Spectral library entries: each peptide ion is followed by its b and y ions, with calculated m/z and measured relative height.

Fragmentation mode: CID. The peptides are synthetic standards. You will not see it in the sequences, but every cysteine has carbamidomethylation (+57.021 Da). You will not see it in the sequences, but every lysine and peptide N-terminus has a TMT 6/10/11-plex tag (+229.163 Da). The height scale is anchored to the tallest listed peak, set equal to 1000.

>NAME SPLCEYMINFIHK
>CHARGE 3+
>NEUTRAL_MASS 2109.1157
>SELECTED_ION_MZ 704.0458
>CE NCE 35
#Product m/z	Abundance	annotation
513.335	1000	y2
376.276	440	y1
626.419	380	y3
816.412	330	b5
979.476	330	b6
1110.516	310	b7
887.530	250	y5
257.171	150	y2²⁺
773.487	150	y4
897.468	140	y12²⁺
1223.600	130	b8
444.269	110	y5²⁺
867.931	110	b12²⁺
687.370	80	b4
1000.614	80	y6
1337.643	80	b9
313.713	70	y3²⁺
500.811	70	y6²⁺
1597.796	70	b11
527.339	60	b3
1484.712	60	b10
317.202	50	b1
387.247	50	y4²⁺
566.331	30	y7²⁺
1131.655	20	y7
$$$$

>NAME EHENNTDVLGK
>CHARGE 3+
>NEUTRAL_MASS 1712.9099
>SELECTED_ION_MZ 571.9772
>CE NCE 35
#Product m/z	Abundance	annotation
545.309	1000	y8²⁺
535.241	428	b7²⁺
584.775	333	b8²⁺
433.297	286	y2
641.317	238	b9²⁺
546.381	190	y3
645.450	48	y4
$$$$

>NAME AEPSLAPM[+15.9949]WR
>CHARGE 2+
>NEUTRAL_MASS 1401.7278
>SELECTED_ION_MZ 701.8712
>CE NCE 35
#Product m/z	Abundance	annotation
430.250	1000	b2
973.492	820	y8
798.456	610	b6
301.207	230	b1
727.419	180	b5
605.286	110	y4
1102.535	90	y9
676.324	70	y5
614.335	60	b4
361.198	50	y2
1042.544	50	b8
1228.623	50	b9
876.440	30	y7
789.408	20	y6
527.303	10	b3
$$$$